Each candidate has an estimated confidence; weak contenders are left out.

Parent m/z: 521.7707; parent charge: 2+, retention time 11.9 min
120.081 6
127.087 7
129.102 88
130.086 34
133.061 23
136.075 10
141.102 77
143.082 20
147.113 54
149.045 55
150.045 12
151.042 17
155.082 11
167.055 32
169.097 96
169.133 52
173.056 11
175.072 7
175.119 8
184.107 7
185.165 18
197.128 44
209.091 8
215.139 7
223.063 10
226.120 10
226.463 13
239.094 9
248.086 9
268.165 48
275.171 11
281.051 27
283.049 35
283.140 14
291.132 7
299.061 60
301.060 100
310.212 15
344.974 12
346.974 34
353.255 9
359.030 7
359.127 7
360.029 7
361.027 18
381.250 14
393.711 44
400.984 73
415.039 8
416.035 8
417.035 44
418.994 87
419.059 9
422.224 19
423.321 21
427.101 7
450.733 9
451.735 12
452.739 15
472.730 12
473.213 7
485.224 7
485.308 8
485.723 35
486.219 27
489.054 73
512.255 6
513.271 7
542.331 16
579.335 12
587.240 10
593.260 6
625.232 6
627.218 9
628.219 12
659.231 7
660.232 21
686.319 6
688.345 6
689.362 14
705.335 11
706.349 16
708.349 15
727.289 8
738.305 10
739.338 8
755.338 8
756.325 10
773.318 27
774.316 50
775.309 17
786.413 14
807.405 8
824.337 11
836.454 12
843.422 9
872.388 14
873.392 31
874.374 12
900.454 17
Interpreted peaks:
147.113  y1
275.171  y3
485.308  y5
542.331  y6
689.362  y7
786.413  y8
393.711  y8^2
843.422  y9
422.224  y9^2
900.454  y10
450.733  y10^2
143.082  b2
129.102  y1-H2O
130.086  y1-NH3
Plausible peptides:
- AAGGPM(+15.99)GPLGAK [90%]
Chemical formula: C44H75N13O14S; Matched intensity: 17%; Bonds covered: 8 of 11; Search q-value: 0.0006; Residues whose order the peaks leave open: P8-L9, G10-A11

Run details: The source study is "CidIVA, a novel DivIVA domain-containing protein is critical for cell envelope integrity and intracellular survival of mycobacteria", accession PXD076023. The study examines the function of DivIVA-domain proteins of Mycobacterium smegmatis, here the interaction partners of Msm5083 in lipid biogenesis. Anti-FLAG immunoprecipitates from a strain expressing 3XFLAG-tagged Msm5083 and from a control strain carrying the empty 3XFLAG vector, both grown 12 h, were compared in four biological replicates each. FLAG immunoprecipitation from cell lysates; reduction with TCEP, alkylation with iodoacetamide, trypsin digestion 16 h at 37 °C, C18 cleanup; LC-MS/MS on Orbitrap, Proteome Discoverer results. Conditions of this sample: organism: Mycobacterium smegmatis; material: cell lysate immunoprecipitate; treatment: anti-FLAG pull-down; time: 12 h growth. The digesting enzyme was trypsin. MS instrument: orbitrap | fragmentation: HCD.